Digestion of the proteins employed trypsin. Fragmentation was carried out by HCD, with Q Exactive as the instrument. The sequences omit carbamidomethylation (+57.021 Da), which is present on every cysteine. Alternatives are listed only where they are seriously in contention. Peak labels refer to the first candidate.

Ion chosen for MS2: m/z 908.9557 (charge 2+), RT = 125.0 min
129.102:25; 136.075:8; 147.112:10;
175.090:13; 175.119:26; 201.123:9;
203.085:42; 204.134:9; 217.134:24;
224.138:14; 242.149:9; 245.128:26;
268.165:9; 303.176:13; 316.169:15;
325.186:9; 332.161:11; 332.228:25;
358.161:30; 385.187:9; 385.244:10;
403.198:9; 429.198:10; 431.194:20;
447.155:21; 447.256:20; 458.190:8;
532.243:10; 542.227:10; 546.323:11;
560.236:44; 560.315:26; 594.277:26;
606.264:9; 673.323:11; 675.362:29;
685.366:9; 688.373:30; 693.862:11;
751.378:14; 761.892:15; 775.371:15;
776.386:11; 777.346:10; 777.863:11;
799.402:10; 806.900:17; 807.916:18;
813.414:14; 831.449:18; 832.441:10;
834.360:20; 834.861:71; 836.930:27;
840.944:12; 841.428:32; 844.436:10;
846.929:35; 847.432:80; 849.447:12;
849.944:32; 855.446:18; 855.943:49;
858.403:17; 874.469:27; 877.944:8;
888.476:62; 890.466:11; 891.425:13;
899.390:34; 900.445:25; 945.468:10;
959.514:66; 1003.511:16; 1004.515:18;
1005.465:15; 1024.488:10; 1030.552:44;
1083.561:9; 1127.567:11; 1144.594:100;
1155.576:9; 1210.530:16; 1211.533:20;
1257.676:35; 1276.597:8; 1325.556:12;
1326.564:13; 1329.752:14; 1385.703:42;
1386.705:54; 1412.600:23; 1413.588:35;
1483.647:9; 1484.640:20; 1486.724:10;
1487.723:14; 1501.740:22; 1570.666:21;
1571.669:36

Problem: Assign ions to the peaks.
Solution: y1-H2O 129.102, y1 147.112, a2 175.090, b2 203.085, b3 316.169, y3 332.228, internal IDE 358.161, a4 403.198, internal AIDE 429.198, b4 431.194, y4 447.256, a5 532.243, b5-H2O 542.227, y5 546.323, b5 560.236, b6 673.323, y6 675.362, y14++ 693.862, y15++ 751.378, y16-NH3++ 799.402, y16++ 807.916, y8 831.449, b8 858.403, y9 888.476, precursor-NH3++ 900.445, y10 959.514, y11 1030.552, y12-NH3 1127.567, y12 1144.594, y13 1257.676, y14 1386.705, y15 1501.740

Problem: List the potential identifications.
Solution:
- MAIDEINAAGGVEVDGKK, 99%

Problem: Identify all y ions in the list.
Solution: y1, y3, y4, y5, y6, y8, y9, y10, y11, y12, y13, y14, y15 and y16.